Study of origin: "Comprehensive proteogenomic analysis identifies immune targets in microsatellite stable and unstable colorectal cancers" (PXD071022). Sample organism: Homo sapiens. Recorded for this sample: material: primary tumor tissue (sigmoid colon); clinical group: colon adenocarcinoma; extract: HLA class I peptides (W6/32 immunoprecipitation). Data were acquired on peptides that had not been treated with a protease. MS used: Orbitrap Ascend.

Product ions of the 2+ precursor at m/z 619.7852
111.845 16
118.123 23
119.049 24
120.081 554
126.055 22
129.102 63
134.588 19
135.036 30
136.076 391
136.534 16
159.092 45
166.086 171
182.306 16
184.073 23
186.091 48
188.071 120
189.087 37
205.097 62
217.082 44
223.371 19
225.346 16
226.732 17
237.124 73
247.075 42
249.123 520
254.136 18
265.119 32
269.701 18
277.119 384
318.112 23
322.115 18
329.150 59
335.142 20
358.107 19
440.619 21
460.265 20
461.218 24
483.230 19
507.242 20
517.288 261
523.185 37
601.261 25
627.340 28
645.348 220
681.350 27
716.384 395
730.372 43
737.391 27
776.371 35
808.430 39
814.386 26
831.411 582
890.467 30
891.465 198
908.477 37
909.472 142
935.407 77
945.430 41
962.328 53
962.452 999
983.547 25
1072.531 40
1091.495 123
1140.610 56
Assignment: FEMDAQGRVW 99%
Mods: none
Elemental formula: C55H79N15O16S
Precursor mass error: +0.7 ppm
Source protein: Epidermal growth factor receptor kinase substrate 8-like protein 3 (EPS8L3, Q8TE67)
Observed mass: 1237.556 Da
Stretches of unproven order: none
Fragment ions: y8 = 962.452 | y7 = 831.411 | immonium F = 120.081 | a2 = 249.123 | y6 = 716.384 | b2 = 277.119 | y4 = 517.288 | y5 = 645.348 | y9 = 1091.495 | b8 = 935.407 | y1 = 205.097 | immonium W = 159.092 | internal-MD = 247.075 | y8-NH3 = 945.430 | b4 = 523.185 | y7-NH3 = 814.386 | internal-MDA = 318.112 | y3 = 460.265